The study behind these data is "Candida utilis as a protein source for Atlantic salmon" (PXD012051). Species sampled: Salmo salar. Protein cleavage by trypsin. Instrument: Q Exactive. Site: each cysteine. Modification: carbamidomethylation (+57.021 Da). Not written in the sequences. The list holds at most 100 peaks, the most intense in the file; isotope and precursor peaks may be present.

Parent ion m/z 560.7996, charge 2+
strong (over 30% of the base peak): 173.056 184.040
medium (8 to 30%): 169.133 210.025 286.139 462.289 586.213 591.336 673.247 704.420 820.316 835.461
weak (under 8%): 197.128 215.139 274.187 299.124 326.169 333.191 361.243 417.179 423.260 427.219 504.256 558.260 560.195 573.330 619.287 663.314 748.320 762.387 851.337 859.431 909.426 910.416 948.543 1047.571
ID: (carb)-EIMLETTLK, probability 0.90
Modified residues: carbamylation on the N-terminus | Molecular formula: C48H85N11O17S | Precursor error: +0.1 ppm | Intensity explained: 35% | Backbone bonds with an ion: 6 of 8 | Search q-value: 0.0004 | Protein: Apolipoprotein B-100 (LOC106571178, A0A1S3M854) | Protein's organism: Salmo salar | Neutral mass: 1119.585 Da
Peak identities: 173.06 (b1+); 286.14 (b2+); 361.24 (y3+); 417.18 (b3+); 462.29 (y4+); 573.33 (y5-H2O+); 591.34 (y5+); 704.42 (y6+); 835.46 (y7+); 948.54 (y8+)